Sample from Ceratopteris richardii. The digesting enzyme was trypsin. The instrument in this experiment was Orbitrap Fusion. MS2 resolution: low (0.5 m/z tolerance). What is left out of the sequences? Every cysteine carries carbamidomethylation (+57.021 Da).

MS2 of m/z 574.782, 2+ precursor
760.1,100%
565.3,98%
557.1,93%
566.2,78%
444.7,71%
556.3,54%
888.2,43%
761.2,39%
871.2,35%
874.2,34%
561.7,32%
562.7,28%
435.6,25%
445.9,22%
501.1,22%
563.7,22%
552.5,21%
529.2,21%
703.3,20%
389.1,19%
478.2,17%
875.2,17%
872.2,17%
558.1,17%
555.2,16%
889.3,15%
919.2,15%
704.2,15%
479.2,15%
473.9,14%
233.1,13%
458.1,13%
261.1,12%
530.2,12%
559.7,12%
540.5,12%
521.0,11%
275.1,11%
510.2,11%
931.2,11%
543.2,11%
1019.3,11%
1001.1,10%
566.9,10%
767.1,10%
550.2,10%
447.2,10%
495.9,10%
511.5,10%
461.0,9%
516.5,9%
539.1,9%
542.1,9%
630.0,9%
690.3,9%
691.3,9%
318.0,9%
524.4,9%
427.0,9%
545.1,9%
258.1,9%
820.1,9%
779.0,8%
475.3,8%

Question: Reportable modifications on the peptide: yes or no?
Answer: No, nothing to report.

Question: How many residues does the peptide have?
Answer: Length: 10 residues.

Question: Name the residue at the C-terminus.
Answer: The residue is lysine (K).

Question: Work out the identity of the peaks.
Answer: a2 at 233.1, b2 at 261.1, y2 at 275.1, b3 at 389.1, y8^2 at 444.7, y9^2 at 501.1, b5 at 543.2, precursor-H2O^2 at 565.3, y6 at 703.3, y7 at 760.1, y7 13C at 761.2, b8 at 874.2, b8 13C at 875.2, y8 at 888.2, y8 13C at 889.3, y9 at 1001.1

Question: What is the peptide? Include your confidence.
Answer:
1. FLQGPDTDQK - 99%

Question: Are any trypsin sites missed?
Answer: No missed cleavages.

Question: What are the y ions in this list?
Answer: y2, y6, y7, y8 and y9.

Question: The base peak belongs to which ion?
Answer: That peak, m/z 760.1, is y7: the last 7 residues (GPDTDQK), charge 1+.

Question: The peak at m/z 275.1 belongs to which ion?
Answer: m/z 275.1 is identified as y2, representing the last 2 residues (QK), charge 1+.